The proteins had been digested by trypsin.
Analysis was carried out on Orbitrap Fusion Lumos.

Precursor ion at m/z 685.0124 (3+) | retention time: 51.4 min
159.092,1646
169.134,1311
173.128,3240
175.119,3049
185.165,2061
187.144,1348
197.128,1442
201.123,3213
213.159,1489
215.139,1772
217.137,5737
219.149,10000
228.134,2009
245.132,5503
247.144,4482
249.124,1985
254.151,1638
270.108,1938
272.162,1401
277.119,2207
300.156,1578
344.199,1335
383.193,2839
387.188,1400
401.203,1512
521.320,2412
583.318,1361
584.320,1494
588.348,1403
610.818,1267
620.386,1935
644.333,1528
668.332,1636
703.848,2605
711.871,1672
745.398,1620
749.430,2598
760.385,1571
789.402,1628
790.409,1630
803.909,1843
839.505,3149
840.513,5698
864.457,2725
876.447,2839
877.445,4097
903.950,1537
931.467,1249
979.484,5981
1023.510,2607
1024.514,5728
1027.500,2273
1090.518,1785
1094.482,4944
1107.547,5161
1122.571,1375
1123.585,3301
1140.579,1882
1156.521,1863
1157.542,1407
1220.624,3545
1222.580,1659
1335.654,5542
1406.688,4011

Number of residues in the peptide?
It contains 18 residues.

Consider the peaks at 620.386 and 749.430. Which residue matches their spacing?
The distance between the peaks is 129.044, which fits the residue mass of glutamate (E), 129.043.

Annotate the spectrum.
ion	m/z
y4	521.320
y5 +V	620.386
y6 +E	749.430
y7 +D	864.457
y8 +N[Deamidated]	979.484
y9 +Q	1107.547
y10 +L	1220.624
y10^2	610.818
y11 +D	1335.654
y11^2	668.332
y12 +A	1406.688
y12^2	703.848
y13^2 +L	760.385
y14^2 +S	803.909
y16^2 +EA	903.950
b2 +VF	247.144
y9-NH3	1090.518
a2	219.149
int ASL-H2O	254.151
int ASL	272.162
int LAD	300.156
int SLAD	387.188
int EASL	401.203

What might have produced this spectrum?
- VFEASLADLQN[Deamidated]DEVAFRK: very strong